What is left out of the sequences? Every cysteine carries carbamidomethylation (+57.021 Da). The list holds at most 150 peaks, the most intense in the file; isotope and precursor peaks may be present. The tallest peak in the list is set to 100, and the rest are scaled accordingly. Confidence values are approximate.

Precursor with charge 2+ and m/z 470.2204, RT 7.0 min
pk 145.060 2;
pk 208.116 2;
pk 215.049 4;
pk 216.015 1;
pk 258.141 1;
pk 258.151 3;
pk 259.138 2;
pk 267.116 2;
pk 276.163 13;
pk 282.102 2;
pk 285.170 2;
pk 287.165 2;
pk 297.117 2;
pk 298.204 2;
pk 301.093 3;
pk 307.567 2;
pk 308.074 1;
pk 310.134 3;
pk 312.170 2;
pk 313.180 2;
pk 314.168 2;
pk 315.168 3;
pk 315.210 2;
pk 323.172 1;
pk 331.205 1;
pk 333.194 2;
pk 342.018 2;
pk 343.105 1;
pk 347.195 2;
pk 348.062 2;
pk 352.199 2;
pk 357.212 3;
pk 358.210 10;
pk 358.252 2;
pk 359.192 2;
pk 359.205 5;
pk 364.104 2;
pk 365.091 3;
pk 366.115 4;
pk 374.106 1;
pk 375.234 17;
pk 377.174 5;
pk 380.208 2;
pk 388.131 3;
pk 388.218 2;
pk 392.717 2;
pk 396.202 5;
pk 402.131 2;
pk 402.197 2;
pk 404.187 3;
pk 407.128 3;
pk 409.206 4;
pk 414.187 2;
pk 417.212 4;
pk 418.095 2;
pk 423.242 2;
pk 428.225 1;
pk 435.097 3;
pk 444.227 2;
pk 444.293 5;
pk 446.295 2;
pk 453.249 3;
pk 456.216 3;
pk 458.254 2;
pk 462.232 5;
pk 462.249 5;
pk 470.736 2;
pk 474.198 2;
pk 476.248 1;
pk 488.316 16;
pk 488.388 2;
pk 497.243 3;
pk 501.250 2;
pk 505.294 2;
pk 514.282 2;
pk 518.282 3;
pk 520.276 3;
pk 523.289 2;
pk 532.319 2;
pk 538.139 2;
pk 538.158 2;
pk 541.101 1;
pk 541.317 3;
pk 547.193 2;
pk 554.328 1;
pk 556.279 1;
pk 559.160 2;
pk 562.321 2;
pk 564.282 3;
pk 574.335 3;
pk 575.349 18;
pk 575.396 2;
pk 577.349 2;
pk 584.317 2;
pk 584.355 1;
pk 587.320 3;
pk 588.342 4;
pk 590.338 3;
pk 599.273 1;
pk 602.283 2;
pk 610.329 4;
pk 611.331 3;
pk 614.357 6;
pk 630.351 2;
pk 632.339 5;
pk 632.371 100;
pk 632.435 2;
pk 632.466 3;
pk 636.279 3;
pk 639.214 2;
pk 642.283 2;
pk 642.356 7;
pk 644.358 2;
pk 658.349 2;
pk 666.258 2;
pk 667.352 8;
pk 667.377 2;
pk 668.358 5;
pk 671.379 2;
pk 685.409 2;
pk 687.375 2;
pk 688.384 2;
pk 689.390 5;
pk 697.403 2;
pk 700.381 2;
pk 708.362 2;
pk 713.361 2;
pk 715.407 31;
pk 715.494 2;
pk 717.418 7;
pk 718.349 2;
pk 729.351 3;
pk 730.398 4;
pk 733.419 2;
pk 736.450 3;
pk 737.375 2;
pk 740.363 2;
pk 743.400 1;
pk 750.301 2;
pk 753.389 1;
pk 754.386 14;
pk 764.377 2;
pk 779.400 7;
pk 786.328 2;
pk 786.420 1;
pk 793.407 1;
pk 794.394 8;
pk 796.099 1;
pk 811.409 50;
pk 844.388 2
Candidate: CM(ox)GSLVTR
ID confidence: 99%
Next best: none
Mods: oxidation on M2
Formula: C36H66N12O13S2
Monoisotopic mass: 938.4314 Da
Intensity explained: 37%
Measured neutral mass: 938.426 Da
Order taken from the database: T7-R8
Annotated peaks: y6 (632.371) | y7-CH4SO (715.407) | y5 (575.349) | y3 (375.234) | y4 (488.316) | y2 (276.163) | y3-NH3 (358.210) | y7 (779.400) | y6-H2O (614.357) | int(GSLV) (357.212) | b3 (365.091) | y2-H2O (258.151) | b3-CH4SO (301.093) | y2-NH3 (259.138) | b5-H2O (547.193) | b2 (308.074)

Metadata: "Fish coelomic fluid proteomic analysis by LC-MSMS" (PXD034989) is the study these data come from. Digest: trypsin. Acquisition instrument: timsTOF Pro.